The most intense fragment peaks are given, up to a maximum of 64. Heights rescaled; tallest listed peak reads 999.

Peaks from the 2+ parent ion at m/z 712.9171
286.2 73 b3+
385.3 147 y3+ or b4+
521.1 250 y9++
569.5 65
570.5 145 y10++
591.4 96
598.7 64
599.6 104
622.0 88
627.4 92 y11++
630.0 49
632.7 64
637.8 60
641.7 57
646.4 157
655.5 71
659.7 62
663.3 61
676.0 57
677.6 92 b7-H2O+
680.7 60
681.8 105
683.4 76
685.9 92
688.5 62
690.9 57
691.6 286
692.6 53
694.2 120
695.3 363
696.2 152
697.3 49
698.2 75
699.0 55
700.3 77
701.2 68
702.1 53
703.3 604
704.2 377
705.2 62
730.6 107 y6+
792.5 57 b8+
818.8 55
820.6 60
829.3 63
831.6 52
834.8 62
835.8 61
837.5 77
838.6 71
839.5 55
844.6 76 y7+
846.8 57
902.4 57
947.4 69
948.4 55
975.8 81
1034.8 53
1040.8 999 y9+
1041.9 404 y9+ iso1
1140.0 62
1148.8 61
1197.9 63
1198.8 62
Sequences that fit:
- TAIVPVNPTFLPR	0.99
Modified residues: none
Chemical formula: C67H109N17O17
Precursor error: +0.6 ppm
Cleavages seen: 6 of 12
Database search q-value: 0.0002
Order not fixed by the main ion series: T1-A2, P5-V6, T9-R13

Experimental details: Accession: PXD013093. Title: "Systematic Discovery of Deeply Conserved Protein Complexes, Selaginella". Sample: Selaginella moellendorffii. Sample details: run type: fraction series; material: green tissue; extract: native protein extract, size exclusion chromatography; fraction: SEC fraction 05. The digest was prepared with trypsin. Instrument | Orbitrap Fusion Lumos. Fragment tolerance: 0.5 m/z.